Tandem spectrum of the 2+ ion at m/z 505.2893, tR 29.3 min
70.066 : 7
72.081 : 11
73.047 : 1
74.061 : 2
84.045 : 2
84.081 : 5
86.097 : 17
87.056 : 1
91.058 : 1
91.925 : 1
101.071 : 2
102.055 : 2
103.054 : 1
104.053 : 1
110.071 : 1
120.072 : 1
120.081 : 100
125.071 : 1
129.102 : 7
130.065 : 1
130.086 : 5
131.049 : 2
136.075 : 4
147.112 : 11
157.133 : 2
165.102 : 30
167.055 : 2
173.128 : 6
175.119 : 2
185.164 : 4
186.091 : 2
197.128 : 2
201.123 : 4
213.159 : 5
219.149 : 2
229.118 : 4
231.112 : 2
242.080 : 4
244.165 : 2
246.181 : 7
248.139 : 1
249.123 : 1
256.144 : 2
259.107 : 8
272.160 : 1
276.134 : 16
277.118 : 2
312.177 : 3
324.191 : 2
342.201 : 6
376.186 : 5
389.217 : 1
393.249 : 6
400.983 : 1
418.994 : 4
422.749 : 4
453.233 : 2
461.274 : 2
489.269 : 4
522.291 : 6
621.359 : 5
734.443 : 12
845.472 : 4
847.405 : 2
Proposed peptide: FQLVEFVK, probability 0.99
Precursor mass error: -0.4 ppm | Explained intensity: 72% | Bonds covered: 6 of 7 | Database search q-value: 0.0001 | Protein: Phosphomannomutase/phosphoglucomutase (PMM /PGM) (COPRO5265_0166, B5Y6Y9) | Protein positions: 382-389
What each peak is: 147.112 y1, 246.181 y2, 393.249 y3, 522.291 y4, 621.359 y5, 734.443 y6, 276.134 b2, 389.217 b3, 129.102 y1-H2O, 130.086 y1-NH3, 422.749 y7-H2O++, 259.107 b2-NH3, 248.139 a2, 185.164 internal LV-CO, 201.123 internal VE-CO, 213.159 internal LV, 229.118 internal VE, 249.123 internal EF-CO, 277.118 internal EF, 324.191 internal LVE-H2O, 342.201 internal LVE, 376.186 internal VEF, 489.269 internal LVEF, 72.081 imm(V), 84.045 imm(E-H2O), 84.081 imm(K-NH3), 86.097 imm(L/I), 101.071 imm(Q), 102.055 imm(E), 120.081 imm(F)

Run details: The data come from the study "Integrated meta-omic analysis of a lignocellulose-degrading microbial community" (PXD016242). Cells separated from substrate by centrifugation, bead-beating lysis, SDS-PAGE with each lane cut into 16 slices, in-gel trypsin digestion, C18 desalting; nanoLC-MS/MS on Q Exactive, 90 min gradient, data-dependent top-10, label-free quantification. Recorded for this sample: organism: SEM1b microbial consortium (Ruminiclostridium thermocellum, Coprothermobacter proteolyticus, Methanothermobacter thermautotrophicus and others); material: cells from culture; medium: spruce cellulose medium; time: 18 h. The protease here was trypsin. The spectra come from Q Exactive, and fragmentation was by HCD.